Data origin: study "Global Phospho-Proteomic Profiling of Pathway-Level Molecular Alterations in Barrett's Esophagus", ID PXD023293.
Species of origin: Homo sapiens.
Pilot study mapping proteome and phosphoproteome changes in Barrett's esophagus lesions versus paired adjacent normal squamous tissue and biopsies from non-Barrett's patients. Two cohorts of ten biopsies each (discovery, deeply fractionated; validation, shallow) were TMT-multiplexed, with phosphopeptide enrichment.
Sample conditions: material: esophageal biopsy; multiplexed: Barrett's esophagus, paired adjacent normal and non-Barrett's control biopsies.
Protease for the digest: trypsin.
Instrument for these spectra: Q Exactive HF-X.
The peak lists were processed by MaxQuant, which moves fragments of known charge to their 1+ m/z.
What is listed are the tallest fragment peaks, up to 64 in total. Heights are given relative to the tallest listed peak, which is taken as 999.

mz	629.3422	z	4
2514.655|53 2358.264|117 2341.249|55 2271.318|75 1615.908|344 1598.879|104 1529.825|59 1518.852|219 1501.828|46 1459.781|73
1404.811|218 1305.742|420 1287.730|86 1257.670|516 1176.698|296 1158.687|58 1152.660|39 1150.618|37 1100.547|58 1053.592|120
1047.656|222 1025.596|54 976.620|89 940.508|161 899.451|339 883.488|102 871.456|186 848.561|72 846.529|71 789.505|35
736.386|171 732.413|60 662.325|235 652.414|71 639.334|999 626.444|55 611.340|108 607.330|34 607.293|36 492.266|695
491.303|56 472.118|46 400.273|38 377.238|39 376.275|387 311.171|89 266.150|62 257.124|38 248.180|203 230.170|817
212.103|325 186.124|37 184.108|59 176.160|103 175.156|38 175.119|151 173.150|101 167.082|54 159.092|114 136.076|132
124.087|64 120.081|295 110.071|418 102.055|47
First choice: [TMT6plex]-FDFPYPNVEEAQK[TMT6plex]DK[TMT6plex], confident
Modified residues: a TMT 6/10/11-plex tag on the N-terminus, a TMT 6/10/11-plex tag on K13 and a TMT 6/10/11-plex tag on K15; Molecular formula: C108[13C]12H179N22[15N]3O33; Precursor error: -0.5 ppm; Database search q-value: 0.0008; Source protein: Coiled-coil and C2 domain-containing protein 1A (CC2D1A, Q6P1N0); Species: Homo sapiens; Residues whose order the peaks leave open: none
Identified fragments: 639.334 b3, 230.170 whole tag, 492.266 b2, 1257.670 parent(2+), 1305.742 y7, 376.275 y1, 1615.908 y10, 899.451 b5, 212.103 internal-PN, 1176.698 y6, 120.081 imm F, 1047.656 y5, 1518.852 y9, 1404.811 y8, 871.456 a5, 736.386 b4, 136.076 imm Y, 611.340 a3, 1598.879 y10-NH3, 976.620 y4, 311.171 internal-PNV, 1287.730 y7-H2O, 848.561 y3, 184.108 internal-PN-CO, 1158.687 y6-H2O, 491.303 y2, 102.055 imm E, 1501.828 y9-NH3, 377.238 b1